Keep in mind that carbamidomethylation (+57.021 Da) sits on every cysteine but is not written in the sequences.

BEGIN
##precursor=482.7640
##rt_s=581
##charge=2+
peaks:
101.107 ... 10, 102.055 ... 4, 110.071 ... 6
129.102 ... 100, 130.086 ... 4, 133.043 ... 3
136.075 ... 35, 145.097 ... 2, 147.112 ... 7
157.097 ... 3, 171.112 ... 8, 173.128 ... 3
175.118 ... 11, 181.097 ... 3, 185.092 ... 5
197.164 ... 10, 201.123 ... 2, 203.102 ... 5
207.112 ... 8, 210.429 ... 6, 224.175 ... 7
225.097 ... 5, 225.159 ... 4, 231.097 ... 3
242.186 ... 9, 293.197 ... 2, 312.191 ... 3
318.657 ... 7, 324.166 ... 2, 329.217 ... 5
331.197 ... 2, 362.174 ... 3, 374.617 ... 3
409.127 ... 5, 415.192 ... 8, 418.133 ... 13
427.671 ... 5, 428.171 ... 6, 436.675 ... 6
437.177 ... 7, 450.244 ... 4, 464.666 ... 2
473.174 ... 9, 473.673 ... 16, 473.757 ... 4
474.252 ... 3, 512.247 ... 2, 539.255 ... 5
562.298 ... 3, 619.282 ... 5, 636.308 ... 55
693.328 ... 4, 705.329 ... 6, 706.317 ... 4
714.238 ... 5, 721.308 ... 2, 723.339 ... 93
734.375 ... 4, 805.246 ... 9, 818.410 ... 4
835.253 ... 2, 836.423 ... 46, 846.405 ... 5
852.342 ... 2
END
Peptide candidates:
#1 KLSPSYNR (prob. 0.99)
Modified residues: none | Chemical formula: C42H69N13O13 | Mass error: -0.3 ppm | Backbone bonds with an ion: 5 of 7 | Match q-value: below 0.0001 | Observed mass: 963.513 Da
Identified fragments:
101.107,a1
136.075,immonium Y
157.097,internal SP-CO
173.128,internal LS-CO
175.118,y1
185.092,internal SP
201.123,internal LS
224.175,b2-H2O
225.159,b2-NH3
242.186,b2
312.191,b3-NH3
318.657,y5++
329.217,b3
362.174,y6++
473.757,p-H2O++
474.252,p-NH3++
539.255,y4
619.282,y5-NH3
636.308,y5
705.329,y6-H2O
706.317,y6-NH3
723.339,y6
818.410,y7-H2O
836.423,y7

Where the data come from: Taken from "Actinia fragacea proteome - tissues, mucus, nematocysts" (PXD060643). In terms of species, the sample is from Actinia fragacea. Sample details: material: nematocysts; extract: SDT buffer protein extract, trypsin digest. The peptides result from digestion with trypsin. Data acquired on Q Exactive HF.